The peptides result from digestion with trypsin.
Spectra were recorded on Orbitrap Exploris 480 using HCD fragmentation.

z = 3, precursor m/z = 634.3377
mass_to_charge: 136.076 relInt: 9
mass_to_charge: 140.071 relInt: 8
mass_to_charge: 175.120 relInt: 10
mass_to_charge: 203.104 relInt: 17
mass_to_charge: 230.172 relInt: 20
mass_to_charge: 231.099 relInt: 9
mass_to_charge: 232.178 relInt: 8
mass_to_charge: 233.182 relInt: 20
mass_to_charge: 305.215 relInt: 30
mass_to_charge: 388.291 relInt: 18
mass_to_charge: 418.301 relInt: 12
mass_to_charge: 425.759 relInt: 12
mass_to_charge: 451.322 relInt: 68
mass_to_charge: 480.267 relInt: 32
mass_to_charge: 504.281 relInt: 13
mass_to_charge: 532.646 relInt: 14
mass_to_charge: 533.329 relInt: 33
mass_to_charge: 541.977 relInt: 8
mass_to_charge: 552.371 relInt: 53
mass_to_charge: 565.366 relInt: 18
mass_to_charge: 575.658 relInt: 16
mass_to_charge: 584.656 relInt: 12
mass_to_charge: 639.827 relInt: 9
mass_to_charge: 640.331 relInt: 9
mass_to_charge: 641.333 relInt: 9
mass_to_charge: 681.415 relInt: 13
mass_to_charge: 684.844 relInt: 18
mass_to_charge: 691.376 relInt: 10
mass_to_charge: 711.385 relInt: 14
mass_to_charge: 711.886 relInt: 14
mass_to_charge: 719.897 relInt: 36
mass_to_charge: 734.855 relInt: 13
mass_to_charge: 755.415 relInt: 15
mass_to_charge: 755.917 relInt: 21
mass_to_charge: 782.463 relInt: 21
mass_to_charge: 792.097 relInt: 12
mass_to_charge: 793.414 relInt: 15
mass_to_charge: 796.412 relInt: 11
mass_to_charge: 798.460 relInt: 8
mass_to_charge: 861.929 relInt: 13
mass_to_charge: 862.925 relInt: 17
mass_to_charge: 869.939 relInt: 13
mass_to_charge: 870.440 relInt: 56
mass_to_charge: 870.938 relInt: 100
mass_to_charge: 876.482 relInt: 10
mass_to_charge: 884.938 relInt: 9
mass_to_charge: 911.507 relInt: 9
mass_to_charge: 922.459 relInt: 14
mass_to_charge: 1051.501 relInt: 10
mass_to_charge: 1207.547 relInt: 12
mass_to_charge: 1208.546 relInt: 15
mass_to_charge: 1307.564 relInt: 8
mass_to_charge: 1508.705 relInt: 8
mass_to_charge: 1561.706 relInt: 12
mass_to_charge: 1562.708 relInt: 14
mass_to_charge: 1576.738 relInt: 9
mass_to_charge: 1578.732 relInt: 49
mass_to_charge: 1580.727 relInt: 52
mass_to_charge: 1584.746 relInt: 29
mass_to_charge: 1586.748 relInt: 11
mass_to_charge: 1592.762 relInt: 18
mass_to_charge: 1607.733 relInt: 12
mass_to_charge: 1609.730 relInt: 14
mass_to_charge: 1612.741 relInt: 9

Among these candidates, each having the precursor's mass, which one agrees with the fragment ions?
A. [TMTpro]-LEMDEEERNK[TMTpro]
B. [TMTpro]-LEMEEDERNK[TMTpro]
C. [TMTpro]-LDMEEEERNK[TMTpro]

Answer: C

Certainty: near certain
Matched peaks: {"305.215": "intact tag", "418.301": "b1+", "425.759": "y4++", "451.322": "y1+", "533.329": "b2+", "565.366": "y2+", "684.844": "y8++", "793.414": "b4+", "922.459": "b5+", "1051.501": "b6+"}